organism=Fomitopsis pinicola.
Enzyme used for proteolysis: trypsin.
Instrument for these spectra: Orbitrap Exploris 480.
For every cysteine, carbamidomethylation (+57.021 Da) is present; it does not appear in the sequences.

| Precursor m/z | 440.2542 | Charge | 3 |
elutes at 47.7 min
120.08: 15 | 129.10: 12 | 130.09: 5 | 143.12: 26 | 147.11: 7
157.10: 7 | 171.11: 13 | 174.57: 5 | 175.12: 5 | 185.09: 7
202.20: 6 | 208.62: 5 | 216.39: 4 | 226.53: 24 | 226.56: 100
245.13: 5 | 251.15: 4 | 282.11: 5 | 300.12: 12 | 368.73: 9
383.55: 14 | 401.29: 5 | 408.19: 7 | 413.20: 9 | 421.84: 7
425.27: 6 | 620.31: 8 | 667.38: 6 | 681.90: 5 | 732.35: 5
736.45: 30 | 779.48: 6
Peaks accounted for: 175.12: y1 +R, 401.29: y3 +LI, 736.45: y6 +PTH, 368.73: y6++, 425.27: y7++ +L, 383.55: y10+++ +PSD, 171.11: b2 +VA, 143.12: a2, 282.11: int PSD-H2O, 300.12: int PSD, 413.20: int PSDL
Possible sequences:
1. VAPSDLPTHLIR: probable, 90%
Mods: none | Share of listed intensity explained: 35% | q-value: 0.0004 | Source protein: AB hydrolase-1 domain-containing protein (FOMPIDRAFT_1057159, S8EMD7) | Protein positions: 219-230 | Stretches of unproven order: V1-A2, P3-D5, P7-H9